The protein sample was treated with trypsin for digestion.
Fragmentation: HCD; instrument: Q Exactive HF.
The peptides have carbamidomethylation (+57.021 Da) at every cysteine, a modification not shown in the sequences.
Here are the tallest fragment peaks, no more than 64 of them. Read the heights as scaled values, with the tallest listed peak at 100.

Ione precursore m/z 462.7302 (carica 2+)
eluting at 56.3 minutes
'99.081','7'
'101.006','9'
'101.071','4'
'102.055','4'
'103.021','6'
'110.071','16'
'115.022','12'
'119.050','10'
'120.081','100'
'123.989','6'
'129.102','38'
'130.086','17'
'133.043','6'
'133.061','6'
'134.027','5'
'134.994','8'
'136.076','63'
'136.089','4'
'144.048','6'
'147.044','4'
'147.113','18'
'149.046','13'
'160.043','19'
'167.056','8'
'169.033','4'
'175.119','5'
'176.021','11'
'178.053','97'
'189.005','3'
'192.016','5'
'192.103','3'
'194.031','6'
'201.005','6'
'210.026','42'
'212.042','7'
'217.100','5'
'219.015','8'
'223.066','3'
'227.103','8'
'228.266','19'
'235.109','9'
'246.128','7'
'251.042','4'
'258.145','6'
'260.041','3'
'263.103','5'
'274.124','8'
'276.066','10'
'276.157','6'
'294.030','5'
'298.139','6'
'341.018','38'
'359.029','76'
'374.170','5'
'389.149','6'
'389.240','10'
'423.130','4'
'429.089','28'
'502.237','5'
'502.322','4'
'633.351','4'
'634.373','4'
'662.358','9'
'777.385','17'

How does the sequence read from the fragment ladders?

The precursor sits at m/z 462.7302 with charge 2+, so the neutral mass is 923.446 Da.

y fragments, read from the C-terminus, starting with one water and one proton (19.018):
y1 147.113: +128.095 = K
y2 276.157: +129.044 = E
y3 389.240: +113.083 = L/I
y4 502.322: +113.082 = L/I
y5 662.358: +160.036 = C(+57.02)
y6 777.385: +115.027 = D
MH+ exceeds the last y ion by 147.07, corresponding to F

b ions, from the N-terminus, starting at a proton (1.007):
b2 263.103: +262.096 = a gap, perhaps D + F, or M + M
b3 423.130: +160.027 = C(+57.02)

The spectrum is assigned to FDCILEK, calculated mass 923.442 Da. These steps cannot tell L from I.

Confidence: 99%
Fragment ions:
  102.06 imm E
  120.08 imm F
  129.10 y1-H2O
  130.09 y1-NH3
  133.04 imm C(cam)
  147.11 y1
  235.11 a2
  258.15 y2-H2O
  263.10 b2
  276.16 y2
  389.15 int(DCI)
  389.24 y3
  423.13 b3
  502.24 int(DCIL)
  502.32 y4
  662.36 y5
  777.39 y6